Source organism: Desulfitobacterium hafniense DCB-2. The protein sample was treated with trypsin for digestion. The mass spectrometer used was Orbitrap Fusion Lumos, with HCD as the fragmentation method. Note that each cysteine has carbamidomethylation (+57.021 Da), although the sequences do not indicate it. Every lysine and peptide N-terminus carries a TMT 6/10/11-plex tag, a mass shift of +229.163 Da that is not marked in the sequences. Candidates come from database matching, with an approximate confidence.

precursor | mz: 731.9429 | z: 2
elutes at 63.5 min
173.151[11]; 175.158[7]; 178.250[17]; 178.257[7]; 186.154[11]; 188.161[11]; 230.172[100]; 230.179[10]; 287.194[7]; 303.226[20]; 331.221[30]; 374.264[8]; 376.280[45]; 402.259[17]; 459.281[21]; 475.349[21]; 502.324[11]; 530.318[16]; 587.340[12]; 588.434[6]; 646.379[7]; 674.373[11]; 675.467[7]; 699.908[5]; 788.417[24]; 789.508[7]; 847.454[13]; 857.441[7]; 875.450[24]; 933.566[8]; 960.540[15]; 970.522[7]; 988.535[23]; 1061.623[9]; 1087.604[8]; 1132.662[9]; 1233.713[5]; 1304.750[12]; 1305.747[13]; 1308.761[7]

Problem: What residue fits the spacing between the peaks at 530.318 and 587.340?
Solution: Difference 57.022, in line with glycine (G) (residue mass 57.021).

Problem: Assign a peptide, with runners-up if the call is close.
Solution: TAGAGSNSLVK (99%)

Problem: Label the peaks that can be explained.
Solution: 230.17: cleaved tag; 303.23: a1; 331.22: b1; 374.26: a2; 376.28: y1; 402.26: b2; 459.28: b3; 475.35: y2; 502.32: a4; 530.32: b4; 587.34: b5; 588.43: y3; 646.38: a6; 674.37: b6; 675.47: y4; 788.42: b7; 789.51: y5; 847.45: a8; 857.44: b8-H2O; 875.45: b8; 933.57: y7; 960.54: a9; 970.52: b9-H2O; 988.54: b9; 1061.62: y9; 1087.60: b10; 1132.66: y10

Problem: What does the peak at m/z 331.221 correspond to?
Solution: That peak, m/z 331.221, is b1: the first residue (T), charge 1+.

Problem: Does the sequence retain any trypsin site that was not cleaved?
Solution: It has none.

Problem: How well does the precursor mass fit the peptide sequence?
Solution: Using the theoretical m/z of 731.9351, one obtains an error of +10.6 ppm.

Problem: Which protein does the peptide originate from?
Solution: Acyltransferase 3 (Dhaf_3644, B8FQX4), residues 2 to 12.